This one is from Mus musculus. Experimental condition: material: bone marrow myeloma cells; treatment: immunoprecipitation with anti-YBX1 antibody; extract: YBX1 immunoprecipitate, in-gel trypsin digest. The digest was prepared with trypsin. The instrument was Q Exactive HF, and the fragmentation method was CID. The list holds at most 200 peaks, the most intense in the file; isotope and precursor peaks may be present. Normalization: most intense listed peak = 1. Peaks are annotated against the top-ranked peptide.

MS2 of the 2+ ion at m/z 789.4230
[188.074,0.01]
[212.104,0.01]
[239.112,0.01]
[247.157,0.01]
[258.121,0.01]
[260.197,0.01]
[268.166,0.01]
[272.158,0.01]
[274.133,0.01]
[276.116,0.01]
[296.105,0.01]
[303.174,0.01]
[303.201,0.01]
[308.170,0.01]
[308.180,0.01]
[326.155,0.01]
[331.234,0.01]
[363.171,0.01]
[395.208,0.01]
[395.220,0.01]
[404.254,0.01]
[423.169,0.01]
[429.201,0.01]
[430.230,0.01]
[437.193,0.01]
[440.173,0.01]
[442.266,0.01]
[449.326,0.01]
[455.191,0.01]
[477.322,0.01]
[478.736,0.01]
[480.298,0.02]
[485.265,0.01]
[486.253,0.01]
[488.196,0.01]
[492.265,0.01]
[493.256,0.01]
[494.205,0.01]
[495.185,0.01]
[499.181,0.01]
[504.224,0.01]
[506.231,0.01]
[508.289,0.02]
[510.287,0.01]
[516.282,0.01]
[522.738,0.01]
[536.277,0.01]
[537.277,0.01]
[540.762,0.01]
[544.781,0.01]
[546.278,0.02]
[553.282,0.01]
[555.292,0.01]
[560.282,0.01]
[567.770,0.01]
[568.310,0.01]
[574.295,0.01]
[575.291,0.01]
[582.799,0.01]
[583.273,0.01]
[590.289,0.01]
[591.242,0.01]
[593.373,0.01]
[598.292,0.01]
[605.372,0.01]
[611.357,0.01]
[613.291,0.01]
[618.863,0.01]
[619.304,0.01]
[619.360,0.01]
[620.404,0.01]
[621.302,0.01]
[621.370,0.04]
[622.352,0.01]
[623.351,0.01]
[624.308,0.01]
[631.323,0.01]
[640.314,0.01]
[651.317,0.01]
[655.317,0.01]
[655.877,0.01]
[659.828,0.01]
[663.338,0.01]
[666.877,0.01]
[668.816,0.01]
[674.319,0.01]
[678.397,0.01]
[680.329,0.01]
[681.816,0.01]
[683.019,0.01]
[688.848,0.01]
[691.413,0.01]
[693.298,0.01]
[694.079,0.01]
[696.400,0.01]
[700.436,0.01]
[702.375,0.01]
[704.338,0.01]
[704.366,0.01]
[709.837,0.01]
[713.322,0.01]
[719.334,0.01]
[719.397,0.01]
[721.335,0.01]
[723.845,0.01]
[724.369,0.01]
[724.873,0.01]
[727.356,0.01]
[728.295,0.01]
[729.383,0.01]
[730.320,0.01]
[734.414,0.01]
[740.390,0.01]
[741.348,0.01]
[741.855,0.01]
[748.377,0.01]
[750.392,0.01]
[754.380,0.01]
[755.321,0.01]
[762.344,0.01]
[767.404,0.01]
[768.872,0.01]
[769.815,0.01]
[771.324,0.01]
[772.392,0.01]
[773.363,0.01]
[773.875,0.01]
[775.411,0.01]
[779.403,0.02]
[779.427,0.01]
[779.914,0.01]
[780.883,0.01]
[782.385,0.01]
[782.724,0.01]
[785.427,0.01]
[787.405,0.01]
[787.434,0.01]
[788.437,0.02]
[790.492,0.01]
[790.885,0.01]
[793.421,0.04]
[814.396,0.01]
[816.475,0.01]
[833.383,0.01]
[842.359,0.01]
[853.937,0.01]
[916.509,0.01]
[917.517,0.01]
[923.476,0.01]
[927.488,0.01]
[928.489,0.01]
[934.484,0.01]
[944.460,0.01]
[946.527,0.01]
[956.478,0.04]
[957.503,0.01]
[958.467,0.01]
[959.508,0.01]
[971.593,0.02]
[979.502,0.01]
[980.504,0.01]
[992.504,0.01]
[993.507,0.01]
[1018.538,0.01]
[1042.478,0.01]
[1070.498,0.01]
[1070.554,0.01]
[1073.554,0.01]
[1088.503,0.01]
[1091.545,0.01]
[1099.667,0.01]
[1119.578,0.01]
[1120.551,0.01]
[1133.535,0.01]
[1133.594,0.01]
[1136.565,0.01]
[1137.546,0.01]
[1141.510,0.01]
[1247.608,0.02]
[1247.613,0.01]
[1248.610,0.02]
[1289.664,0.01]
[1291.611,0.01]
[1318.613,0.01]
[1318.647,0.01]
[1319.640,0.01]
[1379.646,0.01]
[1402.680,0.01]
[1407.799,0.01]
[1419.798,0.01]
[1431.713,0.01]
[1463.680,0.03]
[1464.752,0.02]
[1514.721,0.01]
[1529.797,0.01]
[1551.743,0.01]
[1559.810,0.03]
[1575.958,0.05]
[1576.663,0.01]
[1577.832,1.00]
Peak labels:
y2	260.197
y3	331.234
y5	622.352
y6	785.427
y9	1070.554
y12	1464.752
b2	308.170
b3	395.208
b4	508.289
b5	621.370
b6	678.397
b7	793.421
b8	956.478
b9++	560.282
b10	1247.608
b10++	624.308
b11	1318.647
b11++	659.828
b12	1431.713
y4-NH3	442.266
y12-NH3++	724.369
b7-H2O	775.411
b11-NH3++	651.317
a8	928.489
p	1577.832
y12-NH3++ isotope	724.873
b10 isotope	1248.610
b11 isotope	1319.640
Likeliest peptide: LH(cam)SLLGDYYQAIK
Posterior probability: 70%
Alternative assignments: other, 30%
Neutral mass: 1576.831 Da